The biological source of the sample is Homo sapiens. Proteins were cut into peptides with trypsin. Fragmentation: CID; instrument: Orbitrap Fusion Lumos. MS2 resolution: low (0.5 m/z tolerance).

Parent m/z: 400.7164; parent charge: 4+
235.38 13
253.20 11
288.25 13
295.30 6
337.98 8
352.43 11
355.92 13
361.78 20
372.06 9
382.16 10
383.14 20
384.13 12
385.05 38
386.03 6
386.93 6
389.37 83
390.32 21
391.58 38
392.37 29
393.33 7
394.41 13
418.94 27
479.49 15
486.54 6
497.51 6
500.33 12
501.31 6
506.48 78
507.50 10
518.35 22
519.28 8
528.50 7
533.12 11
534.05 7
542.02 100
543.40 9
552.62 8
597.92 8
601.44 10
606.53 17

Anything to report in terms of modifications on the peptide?
No, nothing to report.

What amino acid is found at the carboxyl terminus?
Lysine [K].

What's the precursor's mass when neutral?
Neutral mass = 4 × (m/z − 1.00728) = 1598.836 Da.

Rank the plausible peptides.
  VRQLERDNAELEK	99%

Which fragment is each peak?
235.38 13 n/a
253.20 11 n/a
288.25 13 n/a
295.30 6 y_5++
337.98 8 n/a
352.43 11 y_6++
355.92 13 n/a
361.78 20 n/a
372.06 9 n/a
382.16 10 n/a
383.14 20 n/a
384.13 12 n/a
385.05 38 n/a
386.03 6 n/a
386.93 6 n/a
389.37 83 y_3
390.32 21 y_3 isotope
391.58 38 b_6++
392.37 29 n/a
393.33 7 n/a
394.41 13 n/a
418.94 27 n/a
479.49 15 n/a
486.54 6 n/a
497.51 6 n/a
500.33 12 y_4-H2O
501.31 6 n/a
506.48 78 b_8++
507.50 10 n/a
518.35 22 y_4
519.28 8 y_4 isotope
528.50 7 n/a
533.12 11 n/a
534.05 7 n/a
542.02 100 b_9++
543.40 9 n/a
552.62 8 y_9++
597.92 8 n/a
601.44 10 n/a
606.53 17 b_10++